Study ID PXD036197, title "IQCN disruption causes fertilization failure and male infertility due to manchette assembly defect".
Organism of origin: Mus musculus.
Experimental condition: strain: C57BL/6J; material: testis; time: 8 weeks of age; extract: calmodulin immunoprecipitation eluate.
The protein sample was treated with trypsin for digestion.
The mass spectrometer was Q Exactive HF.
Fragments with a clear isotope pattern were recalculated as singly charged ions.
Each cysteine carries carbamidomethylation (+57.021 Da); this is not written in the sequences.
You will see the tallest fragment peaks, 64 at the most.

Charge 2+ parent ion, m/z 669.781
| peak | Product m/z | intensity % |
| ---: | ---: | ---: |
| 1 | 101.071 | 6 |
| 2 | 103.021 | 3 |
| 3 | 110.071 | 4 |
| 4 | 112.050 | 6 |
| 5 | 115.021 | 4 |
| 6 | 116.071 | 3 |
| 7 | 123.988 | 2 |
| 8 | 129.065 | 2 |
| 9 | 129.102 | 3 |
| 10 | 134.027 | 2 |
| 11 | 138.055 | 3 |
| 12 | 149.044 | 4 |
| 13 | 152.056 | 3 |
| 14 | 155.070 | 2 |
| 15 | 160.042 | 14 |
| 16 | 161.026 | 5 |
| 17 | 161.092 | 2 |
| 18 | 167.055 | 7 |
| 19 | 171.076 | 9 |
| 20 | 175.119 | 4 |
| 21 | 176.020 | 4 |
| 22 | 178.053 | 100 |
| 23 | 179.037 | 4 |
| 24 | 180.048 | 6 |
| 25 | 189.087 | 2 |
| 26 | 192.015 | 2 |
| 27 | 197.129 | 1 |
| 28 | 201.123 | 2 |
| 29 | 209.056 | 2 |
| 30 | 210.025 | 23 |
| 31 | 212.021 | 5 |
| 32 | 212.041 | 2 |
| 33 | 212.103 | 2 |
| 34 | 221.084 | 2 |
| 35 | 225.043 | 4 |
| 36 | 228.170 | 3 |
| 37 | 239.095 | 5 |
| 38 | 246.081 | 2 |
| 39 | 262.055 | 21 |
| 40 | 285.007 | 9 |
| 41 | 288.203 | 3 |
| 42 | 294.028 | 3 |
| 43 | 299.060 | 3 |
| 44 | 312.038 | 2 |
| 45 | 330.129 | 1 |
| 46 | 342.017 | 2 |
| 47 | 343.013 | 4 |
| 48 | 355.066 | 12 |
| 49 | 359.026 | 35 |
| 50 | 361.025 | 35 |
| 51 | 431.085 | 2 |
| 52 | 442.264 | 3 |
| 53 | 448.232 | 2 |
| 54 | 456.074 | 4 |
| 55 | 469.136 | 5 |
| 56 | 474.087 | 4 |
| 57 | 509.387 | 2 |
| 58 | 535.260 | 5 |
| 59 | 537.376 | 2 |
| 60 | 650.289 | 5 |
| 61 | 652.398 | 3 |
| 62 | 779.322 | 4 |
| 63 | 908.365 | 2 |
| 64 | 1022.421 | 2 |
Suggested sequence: STQNEEDSSWR (0.90)
Modified residues: none
Chemical formula: C53H79N17O24
Explained intensity: 10%
Source protein: Synaptonemal complex central element protein 1 (Syce1, Q9D495)
Location: 295-305
Protein's organism: Mus musculus
Measured neutral mass: 1337.547 Da
Residues the ladder does not order: S1-T2, S9-W10
Fragment ions:
| m/z | ion |
|---|---|
| 175.119 | y(1) |
| 448.232 | y(3) |
| 535.260 | y(4) |
| 650.289 | y(5) |
| 779.322 | y(6) |
| 908.365 | y(7) |
| 1022.421 | y(8) |
| 189.087 | b(2) |
| 171.076 | b(2)-18 |
| 161.092 | a(2) |
| 101.071 | imm Q |